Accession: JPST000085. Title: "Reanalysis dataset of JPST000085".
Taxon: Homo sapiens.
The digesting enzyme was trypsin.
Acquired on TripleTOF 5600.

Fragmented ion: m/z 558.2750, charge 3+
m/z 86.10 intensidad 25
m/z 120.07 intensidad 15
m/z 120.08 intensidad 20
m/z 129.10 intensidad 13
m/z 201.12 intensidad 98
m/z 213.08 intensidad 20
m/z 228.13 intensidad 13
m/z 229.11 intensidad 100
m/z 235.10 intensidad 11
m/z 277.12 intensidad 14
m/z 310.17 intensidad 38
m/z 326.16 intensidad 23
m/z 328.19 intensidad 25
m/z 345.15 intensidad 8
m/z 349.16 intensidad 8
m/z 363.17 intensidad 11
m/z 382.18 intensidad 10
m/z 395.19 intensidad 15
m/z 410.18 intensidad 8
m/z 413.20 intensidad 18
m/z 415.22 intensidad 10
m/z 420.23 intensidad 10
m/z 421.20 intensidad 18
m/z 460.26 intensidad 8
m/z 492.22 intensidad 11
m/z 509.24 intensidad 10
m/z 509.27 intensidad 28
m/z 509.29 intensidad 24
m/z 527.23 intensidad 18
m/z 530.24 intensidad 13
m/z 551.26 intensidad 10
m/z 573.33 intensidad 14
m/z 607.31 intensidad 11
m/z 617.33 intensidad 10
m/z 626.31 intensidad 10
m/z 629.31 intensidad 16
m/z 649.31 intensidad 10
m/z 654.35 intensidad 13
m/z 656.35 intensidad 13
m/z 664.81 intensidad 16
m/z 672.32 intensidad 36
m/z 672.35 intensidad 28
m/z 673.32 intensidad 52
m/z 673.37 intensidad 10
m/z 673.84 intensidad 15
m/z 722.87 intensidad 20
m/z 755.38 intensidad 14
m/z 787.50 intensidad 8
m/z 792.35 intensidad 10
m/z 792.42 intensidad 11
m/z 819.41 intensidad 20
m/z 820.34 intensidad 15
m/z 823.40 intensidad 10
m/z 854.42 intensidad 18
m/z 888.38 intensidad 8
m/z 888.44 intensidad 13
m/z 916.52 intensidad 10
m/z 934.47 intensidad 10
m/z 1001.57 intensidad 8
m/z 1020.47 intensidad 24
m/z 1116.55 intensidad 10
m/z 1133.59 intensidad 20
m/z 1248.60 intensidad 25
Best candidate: DLVPDLSNFYAQYK
P(correct): 0.99
Could also be: -
Formula: C78H113N17O24 | Calculated mass: 1671.8144 Da | Precursor mass error: -6.7 ppm | Source protein: Succinate dehydrogenase [ubiquinone] iron-sulfur subunit, mitochondrial (SDHB, P21912) | Residues: 138-151 | Taxon: Homo sapiens | Precursor neutral mass: 1671.803 Da | Residues whose order the peaks leave open: D1-L2, D5-L6, S7-N8, A11-Q12, Y13-K14
Peaks accounted for: {"310.17": "y2", "509.27": "y4", "672.35": "y5", "819.41": "y6", "1020.47": "y8", "1248.60": "y10", "673.32": "y11^2", "722.87": "y12^2", "328.19": "b3", "854.42": "b8", "129.10": "y1-H2O", "420.23": "y3-H2O", "421.20": "y3-NH3", "1116.55": "y9-NH3", "664.81": "y11-NH3^2", "201.12": "a2", "382.18": "internal-FYA", "86.10": "Imm-L/I", "120.08": "Imm-F"}